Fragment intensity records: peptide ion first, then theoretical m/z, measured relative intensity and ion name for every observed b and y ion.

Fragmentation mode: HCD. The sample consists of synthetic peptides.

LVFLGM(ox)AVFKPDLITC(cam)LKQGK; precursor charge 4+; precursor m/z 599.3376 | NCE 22
#1 213.160[211] = b2
#2 332.193[5] = y3
#3 360.228[44] = b3
#4 417.729[5] = y7++
#5 460.288[4] = y4
#6 473.312[12] = b4
#7 530.813[9] = y9++
#8 573.327[6] = y15+++
#9 622.339[9] = y16+++
#10 636.853[7] = y11++
#11 641.346[195] = y17+++
#12 679.041[140] = y18+++
#13 700.900[6] = y12++
#14 728.064[1000] = y19+++
#15 733.403[7] = y6
#16 761.086[60] = y20+++
#17 774.434[8] = y13++
#18 823.969[7] = y14++
#19 834.450[9] = y7
#20 859.487[8] = y15++
#21 961.516[18] = y17++

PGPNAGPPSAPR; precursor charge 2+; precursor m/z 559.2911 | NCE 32
#1 155.081[205] = b2
#2 175.119[138] = y1
#3 252.134[46] = b3
#4 272.172[109] = y2
#5 312.677[78] = y6++
#6 343.209[54] = y3
#7 366.177[106] = b4
#8 430.241[27] = y4
#9 433.728[34] = y9++
#10 437.214[252] = b5
#11 482.254[858] = y10++
#12 494.236[139] = b6
#13 510.765[295] = y11++
#14 527.294[130] = y5
#15 624.346[792] = y6
#16 681.368[1000] = y7
#17 752.405[433] = y8
#18 866.448[189] = y9
#19 963.501[76] = y10
#20 1020.522[156] = y11

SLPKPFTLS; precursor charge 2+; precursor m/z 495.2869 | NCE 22
#1 106.050[37] = y1
#2 201.123[277] = b2
#3 219.134[53] = y2
#4 298.176[4] = b3
#5 320.182[3] = y3
#6 386.224[47] = b7++
#7 395.229[1000] = y7++
#8 426.271[2] = b4
#9 442.766[14] = b8++
#10 451.771[6] = y8++
#11 467.250[13] = y4
#12 564.303[49] = y5
#13 670.392[10] = b6
#14 692.398[12] = y6
#15 771.440[181] = b7
#16 789.451[697] = y7
#17 884.524[50] = b8

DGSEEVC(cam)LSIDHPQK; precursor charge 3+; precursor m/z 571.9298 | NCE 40
#1 147.113[235] = y1
#2 173.056[365] = b2
#3 255.145[23] = y4++
#4 260.088[74] = b3
#5 275.171[92] = y2
#6 372.224[1000] = y3
#7 412.717[30] = y7++
#8 509.283[265] = y4
#9 518.173[31] = b5
#10 549.274[119] = y9++
#11 624.310[225] = y5
#12 737.394[175] = y6
#13 824.426[692] = y7
#14 937.510[332] = y8
#15 1097.541[192] = y9

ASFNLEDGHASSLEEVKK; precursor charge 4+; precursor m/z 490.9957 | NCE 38
#1 147.113[1000] = y1
#2 159.076[282] = b2
#3 275.208[577] = y2
#4 374.276[214] = y3
#5 503.319[233] = y4
#6 564.306[132] = y10++
#7 592.817[150] = y11++
#8 632.361[266] = y5
#9 650.331[191] = y12++
#10 714.852[153] = y13++
#11 771.394[128] = y14++
#12 832.477[174] = y7
#13 919.509[241] = y8
#14 990.547[254] = y9